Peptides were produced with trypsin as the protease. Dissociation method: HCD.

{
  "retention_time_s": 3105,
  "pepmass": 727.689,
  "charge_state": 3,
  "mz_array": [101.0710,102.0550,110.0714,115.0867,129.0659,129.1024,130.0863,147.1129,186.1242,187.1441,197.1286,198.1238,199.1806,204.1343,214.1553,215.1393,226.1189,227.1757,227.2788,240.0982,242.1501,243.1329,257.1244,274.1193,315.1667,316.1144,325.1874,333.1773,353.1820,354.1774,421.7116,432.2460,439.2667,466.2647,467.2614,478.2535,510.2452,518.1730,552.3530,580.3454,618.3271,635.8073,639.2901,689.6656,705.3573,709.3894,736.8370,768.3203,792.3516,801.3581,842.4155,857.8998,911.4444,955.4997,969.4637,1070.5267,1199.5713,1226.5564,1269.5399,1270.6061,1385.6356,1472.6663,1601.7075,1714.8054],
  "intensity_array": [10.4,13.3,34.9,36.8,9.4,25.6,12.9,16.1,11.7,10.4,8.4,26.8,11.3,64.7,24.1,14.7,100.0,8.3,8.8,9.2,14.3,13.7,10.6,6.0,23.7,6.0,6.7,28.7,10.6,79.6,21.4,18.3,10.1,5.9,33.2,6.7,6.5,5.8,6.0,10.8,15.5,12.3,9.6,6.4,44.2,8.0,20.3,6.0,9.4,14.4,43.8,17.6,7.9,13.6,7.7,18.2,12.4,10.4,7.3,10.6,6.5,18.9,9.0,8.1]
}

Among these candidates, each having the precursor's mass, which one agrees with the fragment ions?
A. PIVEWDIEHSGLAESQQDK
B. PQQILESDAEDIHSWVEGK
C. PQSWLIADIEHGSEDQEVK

B, i.e. PQQILESDAEDIHSWVEGK. b and y ions matched in the spectrum: 2 for A, 29 for B and 6 for C.

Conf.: very strong
Ions assigned: 101.0710 [imm(Q)], 102.0550 [imm(E)], 110.0714 [imm(H)], 129.1024 [y1-H2O+], 130.0863 [y1-NH3+], 147.1129 [y1+], 186.1242 [y2-H2O+], 198.1238 [a2+], 199.1806 [int(IL-CO)], 204.1343 [y2+], 214.1553 [int(QI-CO)], 215.1393 [int(LE-CO)], 226.1189 [b2+], 227.1757 [int(IL)], 242.1501 [int(QI)], 243.1329 [int(LE)], 257.1244 [int(QQ)], 274.1193 [int(SW)], 315.1667 [y3-H2O+], 316.1144 [int(DAE)], 333.1773 [y3+], 353.1820 [y6++], 354.1774 [b3+], 421.7116 [y7++], 432.2460 [y4+], 439.2667 [a4+], 467.2614 [b4+], 478.2535 [y8++], 510.2452 [int(HSWV)], 552.3530 [a5+], 580.3454 [b5+], 618.3271 [y5+], 635.8073 [y11++], 705.3573 [y6+], 709.3894 [b6+], 736.8370 [y13++], 792.3516 [y14-H2O++], 801.3581 [y14++], 842.4155 [y7+], 857.8998 [y15++], 911.4444 [b8+], 955.4997 [y8+], 969.4637 [y17-H2O++], 1070.5267 [y9+], 1199.5713 [y10+], 1226.5564 [b11+], 1270.6061 [y11+], 1385.6356 [y12+], 1472.6663 [y13+], 1601.7075 [y14+], 1714.8054 [y15+]